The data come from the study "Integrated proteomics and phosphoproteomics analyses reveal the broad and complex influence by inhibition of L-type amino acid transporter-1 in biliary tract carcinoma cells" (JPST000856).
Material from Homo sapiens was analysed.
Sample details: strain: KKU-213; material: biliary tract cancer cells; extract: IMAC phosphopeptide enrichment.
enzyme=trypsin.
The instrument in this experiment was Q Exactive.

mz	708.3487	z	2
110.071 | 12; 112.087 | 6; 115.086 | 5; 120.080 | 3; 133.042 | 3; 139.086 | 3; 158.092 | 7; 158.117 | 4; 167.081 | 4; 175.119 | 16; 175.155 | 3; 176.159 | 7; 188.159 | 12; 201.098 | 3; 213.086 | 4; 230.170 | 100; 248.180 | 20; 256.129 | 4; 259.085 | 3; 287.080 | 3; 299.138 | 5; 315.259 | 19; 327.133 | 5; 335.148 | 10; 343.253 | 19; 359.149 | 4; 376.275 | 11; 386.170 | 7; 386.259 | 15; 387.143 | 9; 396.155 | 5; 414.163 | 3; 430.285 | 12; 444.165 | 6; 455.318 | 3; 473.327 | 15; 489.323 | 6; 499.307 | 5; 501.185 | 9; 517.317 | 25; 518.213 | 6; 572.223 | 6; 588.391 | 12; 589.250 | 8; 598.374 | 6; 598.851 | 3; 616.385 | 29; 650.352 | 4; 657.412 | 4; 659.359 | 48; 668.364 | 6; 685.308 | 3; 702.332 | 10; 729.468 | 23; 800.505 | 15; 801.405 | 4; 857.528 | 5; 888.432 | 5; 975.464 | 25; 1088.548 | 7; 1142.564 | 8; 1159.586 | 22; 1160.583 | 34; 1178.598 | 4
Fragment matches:
112.087 → imm. R-NH3
133.042 → imm. C(cam)
158.092 → y1-NH3
175.119 → y1
230.170 → cleaved tag
315.259 → a1
335.148 → y2
343.253 → b1
430.285 → b2
489.323 → a3
499.307 → b3-H2O
517.317 → b3
518.213 → y5-H3PO4
588.391 → a4
589.250 → y6-H3PO4
598.374 → b4-H2O
616.385 → b4
659.359 → prec-H3PO4++
702.332 → y7-H3PO4
729.468 → b5
800.505 → b6
801.405 → y8-H3PO4
857.528 → b7
888.432 → y9-H3PO4
975.464 → y10-H3PO4
Best hit: (tmt)-ISSVLAGGS(ph)C(cam)R, probability 99%
Modifications: a TMT 6/10/11-plex tag on the N-terminus, phosphorylation on S9 and carbamidomethylation on C10; Calculated monoisotopic mass: 1414.6843 Da; Error: -1.0 ppm; Order taken from the database: G8-S9